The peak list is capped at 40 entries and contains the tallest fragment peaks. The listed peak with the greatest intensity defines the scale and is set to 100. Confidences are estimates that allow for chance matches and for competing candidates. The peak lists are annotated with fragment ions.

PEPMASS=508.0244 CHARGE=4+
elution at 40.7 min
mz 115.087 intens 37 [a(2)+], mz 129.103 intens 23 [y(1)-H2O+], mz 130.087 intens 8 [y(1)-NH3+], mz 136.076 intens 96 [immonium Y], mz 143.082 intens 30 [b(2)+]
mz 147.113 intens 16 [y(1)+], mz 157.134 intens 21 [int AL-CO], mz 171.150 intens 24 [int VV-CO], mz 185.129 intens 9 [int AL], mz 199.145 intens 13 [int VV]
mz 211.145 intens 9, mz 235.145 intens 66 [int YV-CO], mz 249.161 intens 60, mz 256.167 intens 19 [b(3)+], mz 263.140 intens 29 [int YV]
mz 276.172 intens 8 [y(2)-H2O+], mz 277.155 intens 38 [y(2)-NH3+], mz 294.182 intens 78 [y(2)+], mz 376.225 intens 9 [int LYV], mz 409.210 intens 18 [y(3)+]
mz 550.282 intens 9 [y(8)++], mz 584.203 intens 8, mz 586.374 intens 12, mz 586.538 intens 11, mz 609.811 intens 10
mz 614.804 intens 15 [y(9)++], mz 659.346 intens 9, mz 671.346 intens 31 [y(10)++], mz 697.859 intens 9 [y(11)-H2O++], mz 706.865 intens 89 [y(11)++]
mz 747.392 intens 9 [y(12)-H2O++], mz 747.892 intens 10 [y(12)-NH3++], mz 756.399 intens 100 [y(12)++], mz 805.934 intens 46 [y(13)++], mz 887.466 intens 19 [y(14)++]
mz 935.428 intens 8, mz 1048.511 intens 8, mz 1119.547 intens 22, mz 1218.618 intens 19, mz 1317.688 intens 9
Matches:
1. AALYVVAIEDRQYKDFK: 99%
PTMs: none | Elemental formula: C94H145N23O27 | Cleavages seen: 11 of 16 | Protein match: Protein arginine N-methyltransferase 8 (PRMT8, Q9NR22) | Precursor neutral mass: 2028.068 Da | Order taken from the database: D10-K14

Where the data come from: The sample was prepared from Homo sapiens. Proteolytic enzyme: trypsin. Fragmentation was carried out by HCD.